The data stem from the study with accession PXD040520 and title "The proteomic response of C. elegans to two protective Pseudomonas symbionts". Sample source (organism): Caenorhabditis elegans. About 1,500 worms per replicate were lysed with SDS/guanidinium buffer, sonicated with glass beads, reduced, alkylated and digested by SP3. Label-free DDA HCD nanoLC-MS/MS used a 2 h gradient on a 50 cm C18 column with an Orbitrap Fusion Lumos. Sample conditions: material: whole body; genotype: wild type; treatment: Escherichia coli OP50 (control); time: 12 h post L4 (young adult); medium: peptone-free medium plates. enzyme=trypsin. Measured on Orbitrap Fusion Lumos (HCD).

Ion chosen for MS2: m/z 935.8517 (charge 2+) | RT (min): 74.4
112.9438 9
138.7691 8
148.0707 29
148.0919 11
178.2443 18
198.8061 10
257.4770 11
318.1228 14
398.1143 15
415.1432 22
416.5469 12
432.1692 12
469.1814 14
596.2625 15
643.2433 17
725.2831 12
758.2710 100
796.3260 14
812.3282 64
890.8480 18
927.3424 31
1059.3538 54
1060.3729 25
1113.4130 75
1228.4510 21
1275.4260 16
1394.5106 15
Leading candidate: C[Pyro-carbamidomethyl]RDVEDGEDSEFNC[Carbamidomethyl]R (low, 40%)
Neutral mass: 1869.689 Da
Identified fragments:
318.1228 y2-NH3
398.1143 b3-NH3
415.1432 b3
432.1692 y3-NH3
596.2625 y4
643.2433 b5
725.2831 y5
758.2710 b6
812.3282 y6
927.3424 p-NH3++
1059.3538 b9
1113.4130 y9
1228.4510 y10
1275.4260 b11